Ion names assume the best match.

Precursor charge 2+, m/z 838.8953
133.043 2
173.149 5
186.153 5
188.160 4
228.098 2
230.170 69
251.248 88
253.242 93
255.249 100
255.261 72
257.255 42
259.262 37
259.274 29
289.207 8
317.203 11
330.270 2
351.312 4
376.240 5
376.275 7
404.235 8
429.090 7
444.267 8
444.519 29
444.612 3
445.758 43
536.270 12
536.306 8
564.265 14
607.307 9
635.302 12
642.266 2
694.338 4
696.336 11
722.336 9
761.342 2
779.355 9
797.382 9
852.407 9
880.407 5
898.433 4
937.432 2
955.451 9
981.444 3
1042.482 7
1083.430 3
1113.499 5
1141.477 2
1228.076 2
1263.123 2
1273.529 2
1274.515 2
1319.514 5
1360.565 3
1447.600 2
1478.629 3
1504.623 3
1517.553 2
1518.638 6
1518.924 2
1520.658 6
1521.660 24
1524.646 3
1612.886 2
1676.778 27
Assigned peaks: 376.275 -> y1 +K(tmt) | 536.306 -> y2 +C(cam) | 696.336 -> y3 +C(cam) | 797.382 -> y4 +T | 898.433 -> y5 +T | 955.451 -> y6 +G | 1042.482 -> y7 +S | 1360.565 -> y10 +SC(cam)A | 317.203 -> b1 +(tmt)-S | 404.235 -> b2 +S | 564.265 -> b3 +C(cam) | 635.302 -> b4 +A | 722.336 -> b5 +S | 779.355 -> b6 +G | 880.407 -> b7 +T | 981.444 -> b8 +T | 1141.477 -> b9 +C(cam) | 937.432 -> y6-H2O | 761.342 -> b6-H2O | 289.207 -> a1 | 376.240 -> a2 | 536.270 -> a3 | 607.307 -> a4 | 694.338 -> a5 | 852.407 -> a7 | 1676.778 -> parent | 133.043 -> imm C(cam) | 230.170 -> tag ion
Matches: {"(tmt)-SSC(cam)ASGTTC(cam)C(cam)K(tmt)": "99%"}
Theoretical neutral mass: 1675.7734 Da
Mass error: +1.6 ppm
Share of listed intensity explained: 30%
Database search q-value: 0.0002
Protein: Granulin b (A0A3Q2DTQ9)
Taxon: Cyprinodon variegatus
Measured neutral mass: 1675.776 Da
Order not shown by the fragments: none

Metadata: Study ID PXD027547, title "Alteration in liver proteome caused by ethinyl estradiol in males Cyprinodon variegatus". The sample is from Cyprinodon variegatus. Digestion of the proteins employed trypsin. The measurements were made on LTQ Orbitrap Elite.